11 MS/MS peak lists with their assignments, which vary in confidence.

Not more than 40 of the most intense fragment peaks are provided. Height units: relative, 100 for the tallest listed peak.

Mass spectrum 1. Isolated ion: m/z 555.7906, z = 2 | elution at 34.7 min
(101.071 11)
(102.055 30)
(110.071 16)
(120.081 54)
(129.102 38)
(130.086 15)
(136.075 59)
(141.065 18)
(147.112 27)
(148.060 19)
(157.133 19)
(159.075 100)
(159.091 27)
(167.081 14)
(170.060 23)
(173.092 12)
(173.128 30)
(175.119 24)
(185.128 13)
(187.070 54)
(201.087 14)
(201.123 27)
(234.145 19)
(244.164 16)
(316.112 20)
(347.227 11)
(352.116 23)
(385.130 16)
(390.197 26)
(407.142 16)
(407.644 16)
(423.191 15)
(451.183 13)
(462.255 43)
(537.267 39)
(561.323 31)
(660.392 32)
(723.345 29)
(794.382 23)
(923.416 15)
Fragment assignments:
  129.102 y1-H2O
  130.086 y1-NH3
  147.112 y1
  173.128 a2
  201.123 b2
  234.145 y2
  347.227 y3
  352.116 b3
  423.191 a4
  451.183 b4
  462.255 y4
  561.323 y5
  660.392 y6
Assignment: VTC[Trioxidation]VVVDISK
Match probability: 0.90
Modifications: trioxidation on C3
Formula: C46H83N11O18S
Theoretical neutral mass: 1109.5638 Da

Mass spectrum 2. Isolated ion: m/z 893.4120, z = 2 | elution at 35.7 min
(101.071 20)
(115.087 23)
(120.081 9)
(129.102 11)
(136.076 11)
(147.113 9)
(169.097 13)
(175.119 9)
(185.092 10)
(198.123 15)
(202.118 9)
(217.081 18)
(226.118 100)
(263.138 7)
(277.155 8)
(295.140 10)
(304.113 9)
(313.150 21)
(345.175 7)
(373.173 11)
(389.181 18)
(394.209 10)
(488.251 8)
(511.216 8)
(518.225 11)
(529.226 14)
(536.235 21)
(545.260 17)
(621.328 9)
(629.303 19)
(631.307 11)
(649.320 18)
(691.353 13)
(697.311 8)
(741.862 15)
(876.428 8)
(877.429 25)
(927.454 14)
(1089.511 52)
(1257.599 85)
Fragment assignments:
  101.071 immonium Q
  120.081 immonium F
  169.097 int PA
  185.092 int SP
  198.123 int PQ-CO
  217.081 b2
  226.118 int PQ
  263.138 y2
  295.140 int SPQ-H2O
  304.113 b3
  313.150 int SPQ
  394.209 int PQPA
  511.216 b5-H2O
  529.226 b5
  545.260 y9++
  629.303 y11++
  691.353 y6
  697.311 b7
  741.862 y13++
  877.429 y7
  1089.511 y9
  1257.599 y11
Assignment: SESPQPAPDWGSQRPF
Match probability: 0.90
Modifications: none
Formula: C79H112N22O26
Theoretical neutral mass: 1784.8118 Da

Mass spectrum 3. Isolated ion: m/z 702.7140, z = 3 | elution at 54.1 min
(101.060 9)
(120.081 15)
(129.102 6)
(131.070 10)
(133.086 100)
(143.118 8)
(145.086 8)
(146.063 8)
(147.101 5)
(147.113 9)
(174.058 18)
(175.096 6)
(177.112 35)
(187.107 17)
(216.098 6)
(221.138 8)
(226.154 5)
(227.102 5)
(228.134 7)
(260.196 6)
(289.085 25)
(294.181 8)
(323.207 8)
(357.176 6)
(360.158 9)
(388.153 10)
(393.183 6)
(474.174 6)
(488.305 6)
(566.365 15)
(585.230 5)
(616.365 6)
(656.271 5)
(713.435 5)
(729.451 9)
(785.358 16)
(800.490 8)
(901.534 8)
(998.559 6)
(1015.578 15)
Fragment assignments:
  228.134 b2
  357.176 b3
  393.183 y7++
  474.174 y4
  785.358 y7
Assignment: VQELGLSAPLTVLPTITC[Carbamidomethyl]GH
Match probability: 0.60

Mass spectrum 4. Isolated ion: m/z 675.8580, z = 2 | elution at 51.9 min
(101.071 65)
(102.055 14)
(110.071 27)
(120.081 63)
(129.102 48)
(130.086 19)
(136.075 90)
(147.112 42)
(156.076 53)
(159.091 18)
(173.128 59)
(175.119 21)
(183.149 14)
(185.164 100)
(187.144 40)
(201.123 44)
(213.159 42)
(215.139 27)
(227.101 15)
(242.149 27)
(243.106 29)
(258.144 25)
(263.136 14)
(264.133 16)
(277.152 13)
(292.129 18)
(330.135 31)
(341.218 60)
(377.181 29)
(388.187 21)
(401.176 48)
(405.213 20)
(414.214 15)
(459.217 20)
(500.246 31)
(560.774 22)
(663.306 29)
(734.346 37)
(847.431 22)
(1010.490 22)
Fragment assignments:
  101.071 immonium Q
  110.071 immonium H
  136.075 immonium Y
  156.076 y1
  185.164 a2
  213.159 b2
  242.149 int IQ
  243.106 y2
  258.144 int VAS
  263.136 int YV
  264.133 int QY-CO
  277.152 int YL
  292.129 int QY
  341.218 b3
  401.176 y4
  405.213 int IQY
  500.246 y5
  560.774 y10-H2O++
  663.306 y6
  734.346 y7
  847.431 y8
  1010.490 y9
Assignment: VIQYLAYVASSH
Match probability: 0.99
Modifications: none
Formula: C63H95N15O18
Theoretical neutral mass: 1349.6980 Da

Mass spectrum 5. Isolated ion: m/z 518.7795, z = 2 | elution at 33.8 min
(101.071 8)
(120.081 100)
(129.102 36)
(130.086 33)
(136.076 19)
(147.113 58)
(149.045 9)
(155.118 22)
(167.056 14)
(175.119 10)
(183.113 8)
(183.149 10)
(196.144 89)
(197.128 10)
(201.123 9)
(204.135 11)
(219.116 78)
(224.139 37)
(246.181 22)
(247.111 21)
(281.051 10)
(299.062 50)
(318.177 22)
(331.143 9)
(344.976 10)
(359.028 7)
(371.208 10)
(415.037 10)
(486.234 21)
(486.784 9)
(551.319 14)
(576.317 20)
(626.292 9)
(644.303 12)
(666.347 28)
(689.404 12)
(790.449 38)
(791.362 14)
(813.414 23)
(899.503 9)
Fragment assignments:
  101.071 a1
  120.081 immonium F
  129.102 y1-H2O
  130.086 y1-NH3
  147.113 y1
  224.139 b2-H2O
  246.181 y2
  371.208 b3-H2O
  486.234 b4
  551.319 y5
  626.292 b6-H2O
  644.303 b6
Assignment: QIFN[Ammonia-loss]GTFVK
Match probability: 0.65

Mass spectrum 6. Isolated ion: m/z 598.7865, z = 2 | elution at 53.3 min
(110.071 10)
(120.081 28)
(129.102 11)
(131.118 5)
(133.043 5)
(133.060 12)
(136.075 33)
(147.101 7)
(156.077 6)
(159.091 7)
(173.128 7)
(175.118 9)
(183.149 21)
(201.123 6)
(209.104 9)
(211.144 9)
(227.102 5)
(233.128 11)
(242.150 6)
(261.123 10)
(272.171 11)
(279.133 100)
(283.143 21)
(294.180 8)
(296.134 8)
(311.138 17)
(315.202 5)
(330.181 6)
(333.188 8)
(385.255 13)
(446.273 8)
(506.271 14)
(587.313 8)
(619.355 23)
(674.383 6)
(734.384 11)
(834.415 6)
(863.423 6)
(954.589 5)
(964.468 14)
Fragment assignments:
  120.081 immonium F
  136.075 immonium Y
  261.123 y2-H2O
  279.133 y2
  283.143 a2
  311.138 b2
Assignment: YFVTFPYPY
Match probability: 0.40

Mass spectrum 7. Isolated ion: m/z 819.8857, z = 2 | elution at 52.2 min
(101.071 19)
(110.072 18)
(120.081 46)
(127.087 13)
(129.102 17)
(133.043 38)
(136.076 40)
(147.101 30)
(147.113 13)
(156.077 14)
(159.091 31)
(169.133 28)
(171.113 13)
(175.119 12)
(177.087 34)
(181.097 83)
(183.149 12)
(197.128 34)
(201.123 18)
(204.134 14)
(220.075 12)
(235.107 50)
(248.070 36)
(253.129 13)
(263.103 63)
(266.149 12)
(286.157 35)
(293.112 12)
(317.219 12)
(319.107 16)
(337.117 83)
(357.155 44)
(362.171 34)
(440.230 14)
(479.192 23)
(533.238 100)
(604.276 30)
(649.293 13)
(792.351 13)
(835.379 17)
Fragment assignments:
  133.043 immonium C(cam)
  136.076 immonium Y
  159.091 immonium W
  177.087 y2
  286.157 b2
  319.107 y3-H2O
  337.117 y3
  479.192 int WYE
  533.238 y5
  604.276 y6
  835.379 b6
Assignment: VWYEWAVTAPVC[Carbamidomethyl]SA
Match probability: 0.90
Modifications: carbamidomethylation on C12
Formula: C77H107N17O21S
Theoretical neutral mass: 1637.7548 Da

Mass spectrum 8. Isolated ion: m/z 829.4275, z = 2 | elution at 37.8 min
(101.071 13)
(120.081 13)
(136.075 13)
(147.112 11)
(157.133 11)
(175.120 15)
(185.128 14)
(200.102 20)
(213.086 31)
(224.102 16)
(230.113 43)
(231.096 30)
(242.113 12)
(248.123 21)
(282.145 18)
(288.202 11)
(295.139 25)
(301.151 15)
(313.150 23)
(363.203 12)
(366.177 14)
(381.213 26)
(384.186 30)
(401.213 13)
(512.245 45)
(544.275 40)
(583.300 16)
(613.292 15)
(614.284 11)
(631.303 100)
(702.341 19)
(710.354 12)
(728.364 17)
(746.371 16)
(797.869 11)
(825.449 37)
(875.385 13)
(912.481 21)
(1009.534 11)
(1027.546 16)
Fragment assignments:
  101.071 immonium Q
  136.075 immonium Y
  157.133 int LA-CO
  185.128 int LA
  200.102 int AQ
  224.102 int PGS-H2O
  230.113 y2-H2O
  231.096 y2-NH3
  242.113 int PGS
  248.123 y2
  282.145 b3-H2O
  301.151 y3-H2O
  313.150 int APGS
  381.213 int PPSV
  384.186 int PGSAA
  512.245 int PGSAAQ
  544.275 int PPSVY
  613.292 y7-H2O
  614.284 y7-NH3
  631.303 y7
  702.341 y8
  728.364 b7-H2O
  746.371 b7
  912.481 y10
  1009.534 b10-H2O
  1027.546 b10
Assignment: TTPPSVYPLAPGSAAQT
Match probability: 0.90
Modifications: none
Formula: C74H116N18O25
Theoretical neutral mass: 1656.8359 Da

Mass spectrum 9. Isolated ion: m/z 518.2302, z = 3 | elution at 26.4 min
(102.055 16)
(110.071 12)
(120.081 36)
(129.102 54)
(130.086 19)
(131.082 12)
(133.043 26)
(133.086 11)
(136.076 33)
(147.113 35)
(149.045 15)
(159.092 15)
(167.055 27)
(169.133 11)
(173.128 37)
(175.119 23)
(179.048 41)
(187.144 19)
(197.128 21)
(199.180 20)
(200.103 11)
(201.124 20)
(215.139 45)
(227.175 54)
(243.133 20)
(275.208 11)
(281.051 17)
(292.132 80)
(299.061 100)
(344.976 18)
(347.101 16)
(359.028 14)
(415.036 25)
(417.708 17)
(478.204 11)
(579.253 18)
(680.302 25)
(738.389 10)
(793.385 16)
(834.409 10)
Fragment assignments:
  102.055 immonium E
  129.102 y1-H2O
  130.086 y1-NH3
  133.043 a1
  147.113 y1
  159.092 immonium W
  275.208 y2
  347.101 b3
Assignment: C[Carbamidomethyl]GEIDC[Carbamidomethyl]EDWIKK
Match probability: 0.65

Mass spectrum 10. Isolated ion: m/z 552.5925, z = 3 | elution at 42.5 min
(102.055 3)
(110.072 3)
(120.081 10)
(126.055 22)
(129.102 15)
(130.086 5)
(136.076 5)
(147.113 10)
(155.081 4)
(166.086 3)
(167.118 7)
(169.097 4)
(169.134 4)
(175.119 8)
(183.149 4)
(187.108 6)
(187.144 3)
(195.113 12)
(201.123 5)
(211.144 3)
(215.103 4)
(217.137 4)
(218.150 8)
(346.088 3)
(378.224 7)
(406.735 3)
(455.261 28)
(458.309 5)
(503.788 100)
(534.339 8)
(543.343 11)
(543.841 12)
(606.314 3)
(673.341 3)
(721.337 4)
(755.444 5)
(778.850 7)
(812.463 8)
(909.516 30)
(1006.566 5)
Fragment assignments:
  102.055 immonium E
  129.102 y1-H2O
  130.086 y1-NH3
  147.113 y1
  187.108 a2
  201.123 y2-NH3
  215.103 b2
  218.150 y2
  606.314 y11++
  721.337 y13++
  778.850 y14++
Assignment: VDDDLGTIESLEEAK with a sodium ion in place of a proton (+21.982 Da); the site is not settled
Match probability: 0.40

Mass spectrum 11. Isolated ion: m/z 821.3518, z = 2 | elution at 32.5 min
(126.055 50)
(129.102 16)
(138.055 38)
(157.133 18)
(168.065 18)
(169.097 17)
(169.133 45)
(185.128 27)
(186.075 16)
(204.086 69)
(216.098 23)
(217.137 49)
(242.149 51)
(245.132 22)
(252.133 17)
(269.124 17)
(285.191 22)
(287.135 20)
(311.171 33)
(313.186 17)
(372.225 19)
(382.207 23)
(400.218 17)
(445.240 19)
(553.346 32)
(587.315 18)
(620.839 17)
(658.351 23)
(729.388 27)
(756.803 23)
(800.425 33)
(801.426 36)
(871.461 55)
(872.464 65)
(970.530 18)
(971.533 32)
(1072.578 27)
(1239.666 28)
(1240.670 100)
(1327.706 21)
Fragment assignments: -
Assignment: unknown

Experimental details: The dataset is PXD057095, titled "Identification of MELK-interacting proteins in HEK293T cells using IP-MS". Origin (species): Homo sapiens. Experimental condition: strain: HEK293T; material: cell lysate; extract: anti-FLAG immunoprecipitate, 3×FLAG peptide eluate; time: 48 h after transfection. Enzymatic digestion was performed using trypsin. The fragmentation method was HCD, and the measurements were made on Q Exactive HF.